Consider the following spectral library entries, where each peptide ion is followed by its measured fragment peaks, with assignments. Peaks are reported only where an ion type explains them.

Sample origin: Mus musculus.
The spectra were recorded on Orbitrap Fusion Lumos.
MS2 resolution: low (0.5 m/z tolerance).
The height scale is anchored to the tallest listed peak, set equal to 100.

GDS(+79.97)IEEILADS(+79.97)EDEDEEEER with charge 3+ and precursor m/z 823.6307
```
157.1(85.4%) y1-H2O
175.1(50.3%) y1
304.1(70.1%) y2
355.0(49.2%) b4-H3PO4
433.3(53.8%) y3
562.2(58.8%) y4
613.2(47.1%) b6-H3PO4
691.1(91.6%) y5
726.2(68.7%) b7-H3PO4
806.2(100.0%) y6
807.3(59.3%) y6+i
935.4(70.2%) y7
1050.2(98.9%) y8
1051.2(61.7%) y8+i
1179.3(30.2%) y9
1248.4(27.8%) y10-H3PO4
1346.3(29.5%) y10
```
How sure: 0.99